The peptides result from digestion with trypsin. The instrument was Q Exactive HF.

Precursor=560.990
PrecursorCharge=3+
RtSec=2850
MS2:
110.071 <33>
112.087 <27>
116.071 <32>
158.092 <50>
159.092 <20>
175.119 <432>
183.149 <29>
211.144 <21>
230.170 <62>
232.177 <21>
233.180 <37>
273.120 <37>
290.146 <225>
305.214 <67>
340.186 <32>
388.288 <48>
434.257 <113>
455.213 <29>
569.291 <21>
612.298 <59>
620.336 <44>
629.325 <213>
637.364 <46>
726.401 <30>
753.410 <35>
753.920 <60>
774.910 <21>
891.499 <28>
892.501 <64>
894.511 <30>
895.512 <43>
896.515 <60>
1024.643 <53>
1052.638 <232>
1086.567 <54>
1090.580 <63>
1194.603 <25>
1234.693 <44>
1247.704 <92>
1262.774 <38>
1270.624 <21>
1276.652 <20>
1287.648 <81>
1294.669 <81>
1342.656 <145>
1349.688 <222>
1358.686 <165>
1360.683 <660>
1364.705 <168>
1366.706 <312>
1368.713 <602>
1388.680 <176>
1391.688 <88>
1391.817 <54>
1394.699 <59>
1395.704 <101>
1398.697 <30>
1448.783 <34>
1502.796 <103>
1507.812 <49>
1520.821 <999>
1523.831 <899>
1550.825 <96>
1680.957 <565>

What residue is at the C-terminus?
R = arginine.

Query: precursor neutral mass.
1679.948 Da, obtained as 3 × (m/z − 1.00728).

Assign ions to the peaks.
175.119: y1, 290.146: y2, 629.325: y5, 1247.704: y7, 434.257: b1, 620.336: b2, 1052.638: b3, 1262.774: b5, 1391.817: b6, 753.920: b7++, 158.092: y1-NH3, 273.120: y2-NH3, 612.298: y5-NH3, 1024.643: a3, 1680.957: parent, 340.186: PLE internal, 455.213: PLED internal, 112.087: imm R-NH3, 159.092: imm W, 305.214: whole tag

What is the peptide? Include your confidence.
[+304.2071]-EWK[+304.2071]PLEDR (high)

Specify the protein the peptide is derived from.
Choline transporter-like protein 1 (Slc44a1, Q8VII6), residues 16 to 23.

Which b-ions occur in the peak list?
b1, b2, b3, b5, b6 and b7.

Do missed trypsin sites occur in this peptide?
None present.